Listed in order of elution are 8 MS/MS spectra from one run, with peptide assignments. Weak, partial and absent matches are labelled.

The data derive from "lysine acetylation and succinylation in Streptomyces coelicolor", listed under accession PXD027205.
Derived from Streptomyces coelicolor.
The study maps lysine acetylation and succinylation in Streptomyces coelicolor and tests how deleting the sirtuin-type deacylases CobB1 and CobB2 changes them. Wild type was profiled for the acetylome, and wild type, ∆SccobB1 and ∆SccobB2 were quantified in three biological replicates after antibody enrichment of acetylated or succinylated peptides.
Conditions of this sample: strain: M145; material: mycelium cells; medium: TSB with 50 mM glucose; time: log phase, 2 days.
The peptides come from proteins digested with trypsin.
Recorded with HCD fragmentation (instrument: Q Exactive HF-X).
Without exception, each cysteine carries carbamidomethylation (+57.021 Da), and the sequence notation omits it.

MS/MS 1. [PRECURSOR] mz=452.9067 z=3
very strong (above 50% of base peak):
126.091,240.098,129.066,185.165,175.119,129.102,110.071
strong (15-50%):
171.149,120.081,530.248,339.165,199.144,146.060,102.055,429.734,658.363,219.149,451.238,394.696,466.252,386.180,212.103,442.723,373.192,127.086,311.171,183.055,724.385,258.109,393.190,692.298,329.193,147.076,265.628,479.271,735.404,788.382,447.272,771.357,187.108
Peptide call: EQVVISK[Carbamyl]HAM[Oxidation]R
Certainty: highly likely, 90%
Mass error: +0.2 ppm | Bonds covered: 6 of 10
Labelled peaks: a1 102.055, imm. H 110.071, y1 175.119, b2-H2O 240.098, b2 258.109, y4^2 265.628, y3-CH4SO 329.193, b3-H2O 339.165, y6-NH3^2 386.180, y3 393.190, y6^2 394.696, y7-NH3^2 442.723, y7^2 451.238, y4-CH4SO 466.252, y4 530.248, y6-CH4SO 724.385, y6-NH3 771.357, y6 788.382

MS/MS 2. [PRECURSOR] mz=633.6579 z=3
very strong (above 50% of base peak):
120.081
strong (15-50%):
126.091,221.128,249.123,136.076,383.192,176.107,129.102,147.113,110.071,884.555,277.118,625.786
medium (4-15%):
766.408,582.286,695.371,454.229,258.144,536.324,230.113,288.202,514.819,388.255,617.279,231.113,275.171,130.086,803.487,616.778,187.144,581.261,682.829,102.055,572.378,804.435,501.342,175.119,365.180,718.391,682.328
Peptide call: FTFEMGDPK[Carbamyl]HLGHVLK
Certainty: less likely, 30%
Alternatives: anything else (more likely than not, 70%)
Labelled peaks: imm. E 102.055, imm. H 110.071, imm. F 120.081, y1-H2O 129.102, y1-NH3 130.086, y1 147.113, a2 221.128, b2-H2O 231.113, b2 249.123, y9^2 536.324, y7 803.487

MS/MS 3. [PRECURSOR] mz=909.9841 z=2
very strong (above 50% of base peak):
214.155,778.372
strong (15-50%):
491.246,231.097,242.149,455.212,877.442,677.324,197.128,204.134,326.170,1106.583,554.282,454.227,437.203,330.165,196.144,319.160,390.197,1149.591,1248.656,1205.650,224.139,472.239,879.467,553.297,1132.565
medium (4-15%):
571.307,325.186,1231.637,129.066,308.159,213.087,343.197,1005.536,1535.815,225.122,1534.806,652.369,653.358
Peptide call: QITEVVTK[Carbamyl]VTWTADGK
Certainty: highly likely, 90%
Mass error: +0.7 ppm | Bonds covered: 12 of 15
Labelled peaks: y2 204.134, internal TE-H2O 213.087, a2 214.155, b2-H2O 224.139, b2-NH3 225.122, internal TE 231.097, b2 242.149, y3 319.160, b3-H2O 325.186, b3-NH3 326.170, internal TEV 330.165, b3 343.197, y4 390.197, b4-H2O 454.227, b4-NH3 455.212, b4 472.239, y5 491.246, b5-H2O 553.297, b5-NH3 554.282, b5 571.307, b6-H2O 652.369, y6 677.324, y7 778.372, y8 877.442, y10-NH3 1132.565, y10 1149.591, y11-NH3 1231.637, y11 1248.656

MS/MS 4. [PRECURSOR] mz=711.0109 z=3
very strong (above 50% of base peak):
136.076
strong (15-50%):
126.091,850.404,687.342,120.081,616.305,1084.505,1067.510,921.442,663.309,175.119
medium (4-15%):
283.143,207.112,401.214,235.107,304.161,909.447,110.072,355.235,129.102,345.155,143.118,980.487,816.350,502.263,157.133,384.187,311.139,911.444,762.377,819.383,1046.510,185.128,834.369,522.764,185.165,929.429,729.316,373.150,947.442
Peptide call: EGGFEGK[Acetyl]SLVYAYANTPER isolated at M+1
Certainty: almost certain, 99%
Bonds covered: 11 of 18
Labelled peaks: imm. F 120.081, imm. K(ac)-NH3 126.091, imm. Y 136.076, imm. K(ac) 143.118, y1 175.119, internal YA-CO 207.112, internal YA 235.107, y2 304.161, b4-H2O 373.150, y3-NH3 384.187, y3 401.214, y4 502.263, y5 616.305, y6 687.342, b7-H2O 729.316, b8-H2O 816.350, b8 834.369, y7 850.404, y8 921.442, b9-H2O 929.429, b9 947.442, b10 1046.510, y9 1084.505

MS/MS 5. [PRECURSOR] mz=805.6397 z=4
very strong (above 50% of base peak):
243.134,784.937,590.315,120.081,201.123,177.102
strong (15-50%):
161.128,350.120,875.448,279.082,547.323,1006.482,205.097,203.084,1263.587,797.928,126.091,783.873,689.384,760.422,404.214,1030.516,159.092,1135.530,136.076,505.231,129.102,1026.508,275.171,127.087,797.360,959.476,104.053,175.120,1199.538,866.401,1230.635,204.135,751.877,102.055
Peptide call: GFEPPAREEGEPEWQQGDTFTLK[Carbamyl]TTLGR
Certainty: less likely, 35%
Alternatives: anything else (more likely than not, 65%)
Labelled peaks: imm. E 102.055, imm. F 120.081, imm. W 159.092, y1 175.120, a2 177.102, b2 205.097, y5 547.323, b14-H2O^2 797.360, b8-H2O 866.401, b11 1199.538

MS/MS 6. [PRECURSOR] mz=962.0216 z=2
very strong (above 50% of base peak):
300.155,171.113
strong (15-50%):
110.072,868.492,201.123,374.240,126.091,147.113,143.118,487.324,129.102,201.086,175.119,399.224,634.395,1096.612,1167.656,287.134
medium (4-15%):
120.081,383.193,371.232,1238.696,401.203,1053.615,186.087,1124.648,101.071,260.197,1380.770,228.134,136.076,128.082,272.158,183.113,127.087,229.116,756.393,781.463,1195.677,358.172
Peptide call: VAEVTGQAAGK[Carbamyl]SFFLNIK
Certainty: highly likely, 90%
Mass error: +1.3 ppm | Bonds covered: 13 of 17
Labelled peaks: imm. Q 101.071, imm. F 120.081, y1-H2O 129.102, a2 143.118, y1 147.113, b2 171.113, internal VT-H2O 183.113, internal GQ 186.087, internal AE 201.086, internal VT 201.123, internal LN 228.134, internal EV 229.116, y2 260.197, a3 272.158, internal TGQ 287.134, b3 300.155, internal TGQA 358.172, a4 371.232, y3 374.240, b4 399.224, internal AEVT 401.203, y4 487.324, y5 634.395, b8 756.393, y6 781.463, y7 868.492, y9 1096.612, y10 1167.656, y11 1238.696

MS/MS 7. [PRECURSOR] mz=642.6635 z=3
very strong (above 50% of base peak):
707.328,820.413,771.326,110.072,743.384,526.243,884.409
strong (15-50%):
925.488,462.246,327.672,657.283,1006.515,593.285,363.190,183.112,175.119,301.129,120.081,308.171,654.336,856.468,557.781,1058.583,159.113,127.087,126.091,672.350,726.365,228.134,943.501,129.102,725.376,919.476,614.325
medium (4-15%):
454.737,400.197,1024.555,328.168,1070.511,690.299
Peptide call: HYVK[Carbamyl]TALSVLNMGFM[Oxidation]R
Certainty: highly likely, 90%
Mass error: +1.8 ppm | Bonds covered: 11 of 15
Labelled peaks: imm. H 110.072, imm. F 120.081, y1 175.119, internal LN 228.134, b2 301.129, b5-H2O^2 327.672, b6-H2O^2 363.190, b3 400.197, y4-CH4SO 462.246, y4 526.243, y5-CH4SO 593.285, b5-H2O 654.336, y5 657.283, b5 672.350, y6-CH4SO 707.328, b6-H2O 725.376, b6 743.384, y6 771.326, y7-CH4SO 820.413, b7 856.468, y7 884.409, y8-CH4SO 919.476, b8-H2O 925.488, b8 943.501, y9-CH4SO 1006.515, b9-H2O 1024.555, y9 1070.511

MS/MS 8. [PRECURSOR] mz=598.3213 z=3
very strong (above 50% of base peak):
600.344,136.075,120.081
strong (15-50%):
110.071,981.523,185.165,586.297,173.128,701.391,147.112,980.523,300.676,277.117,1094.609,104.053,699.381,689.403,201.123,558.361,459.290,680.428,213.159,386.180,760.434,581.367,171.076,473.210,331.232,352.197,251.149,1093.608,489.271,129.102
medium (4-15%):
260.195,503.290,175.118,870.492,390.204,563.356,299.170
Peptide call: IVFELFEDVTPK[Formyl]TAR
Certainty: about even, 40%
Alternatives: anything else (about even, 60%)
Labelled peaks: imm. F 120.081, y1 175.118, a2 185.165, b2 213.159, y5^2 300.676, internal FEL 390.204, b4 489.271, y4 503.290, y5 600.344, y6 701.391